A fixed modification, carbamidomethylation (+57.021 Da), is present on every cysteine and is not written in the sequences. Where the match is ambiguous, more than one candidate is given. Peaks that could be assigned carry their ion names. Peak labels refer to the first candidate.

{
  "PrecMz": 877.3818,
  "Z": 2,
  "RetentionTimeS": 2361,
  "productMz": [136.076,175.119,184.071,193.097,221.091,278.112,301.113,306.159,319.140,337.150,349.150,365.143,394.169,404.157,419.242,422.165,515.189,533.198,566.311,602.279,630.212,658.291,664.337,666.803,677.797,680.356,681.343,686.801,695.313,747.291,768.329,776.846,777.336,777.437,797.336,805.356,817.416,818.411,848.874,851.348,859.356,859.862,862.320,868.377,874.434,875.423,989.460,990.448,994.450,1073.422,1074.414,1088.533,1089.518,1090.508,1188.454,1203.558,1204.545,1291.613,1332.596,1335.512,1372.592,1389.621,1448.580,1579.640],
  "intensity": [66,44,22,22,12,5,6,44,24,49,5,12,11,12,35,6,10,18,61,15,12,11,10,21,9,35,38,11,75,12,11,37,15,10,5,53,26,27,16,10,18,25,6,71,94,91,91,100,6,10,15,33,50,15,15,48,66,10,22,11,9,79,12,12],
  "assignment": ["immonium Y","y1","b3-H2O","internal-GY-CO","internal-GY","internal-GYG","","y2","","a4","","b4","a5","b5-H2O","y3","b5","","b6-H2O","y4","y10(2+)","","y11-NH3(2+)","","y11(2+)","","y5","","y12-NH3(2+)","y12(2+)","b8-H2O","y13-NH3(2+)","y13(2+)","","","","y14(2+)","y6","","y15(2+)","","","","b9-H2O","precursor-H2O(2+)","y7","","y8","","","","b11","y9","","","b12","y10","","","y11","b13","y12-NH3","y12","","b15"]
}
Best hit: GSGYGQ(deam)DVDGHNFIMR, probability 95%
Monoisotopic mass: 1752.7526 Da
Mass error: -2.0 ppm
Share of listed intensity explained: 68%
Species: Homo sapiens
Precursor neutral mass: 1752.749 Da

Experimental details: Sample organism: Homo sapiens. Proteins were cut into peptides with trypsin. The method of fragmentation was HCD.